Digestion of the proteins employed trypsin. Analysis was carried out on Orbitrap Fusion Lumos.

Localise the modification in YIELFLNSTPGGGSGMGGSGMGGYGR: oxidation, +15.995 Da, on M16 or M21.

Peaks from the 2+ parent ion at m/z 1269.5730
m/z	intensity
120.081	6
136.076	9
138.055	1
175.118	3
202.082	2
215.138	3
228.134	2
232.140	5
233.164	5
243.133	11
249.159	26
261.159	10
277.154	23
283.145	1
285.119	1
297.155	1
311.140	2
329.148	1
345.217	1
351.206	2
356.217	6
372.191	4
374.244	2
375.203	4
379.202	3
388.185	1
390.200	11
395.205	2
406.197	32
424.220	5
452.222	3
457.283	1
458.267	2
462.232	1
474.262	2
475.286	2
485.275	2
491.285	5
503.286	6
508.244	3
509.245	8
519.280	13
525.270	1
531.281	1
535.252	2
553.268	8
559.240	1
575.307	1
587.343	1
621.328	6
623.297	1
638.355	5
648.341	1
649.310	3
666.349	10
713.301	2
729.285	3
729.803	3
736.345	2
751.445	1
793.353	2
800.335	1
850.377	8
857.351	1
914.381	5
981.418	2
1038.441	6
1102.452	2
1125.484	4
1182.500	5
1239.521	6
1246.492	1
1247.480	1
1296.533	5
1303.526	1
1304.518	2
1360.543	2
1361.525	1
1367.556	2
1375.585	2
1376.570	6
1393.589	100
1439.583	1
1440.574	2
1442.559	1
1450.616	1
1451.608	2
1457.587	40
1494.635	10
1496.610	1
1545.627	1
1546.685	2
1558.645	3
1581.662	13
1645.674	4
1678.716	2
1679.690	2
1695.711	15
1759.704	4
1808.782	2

M21 bears the modification, and the peptide is YIELFLNSTPGGGSGMGGSGM[Oxidation]GGYGR. Supporting ion data: y7 at 713.301, y9 at 857.351 and y10 at 914.381. Fit: M21, not M16.

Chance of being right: 99%
Peak assignments: 1393.589 y17-CH4SO, 1457.587 y17, 406.197 b3, 249.159 a2, 277.154 b2, 1695.711 y20-CH4SO, 519.280 b4, 1581.662 y19-CH4SO, 390.200 int(ELF), 1494.635 y18-CH4SO, 666.349 b5, 136.076 imm. Y, 509.245 y5, 850.377 y10-CH4SO, 356.217 int(IEL), 1239.521 y15-CH4SO, 503.286 int(IELF), 1038.441 y12-CH4SO, 120.081 imm. F, 638.355 a5, 1296.533 y16-CH4SO, 491.285 a4, 1182.500 y14-CH4SO, 914.381 y10, 232.140 y2, 372.191 int(ELF-H2O), 1759.704 y20, 1645.674 y19, 375.203 int(FLN), 1558.645 y18, 729.285 y17 2+, 452.222 y4, 175.118 y1, 1808.782 b19-NH3, 374.244 int(LFL), 1440.574 y17-NH3, 713.301 y7, 1102.452 y12, 1360.543 y16, 981.418 y11-CH4SO, 202.082 int(GGS), 395.205 y3, 793.353 y9-CH4SO, 462.232 int(FLNS), 1303.526 y15, 857.351 y9, 1439.583 y17-H2O, 1246.492 y14, 648.341 b5-H2O, 388.185 b3-H2O, 800.335 y8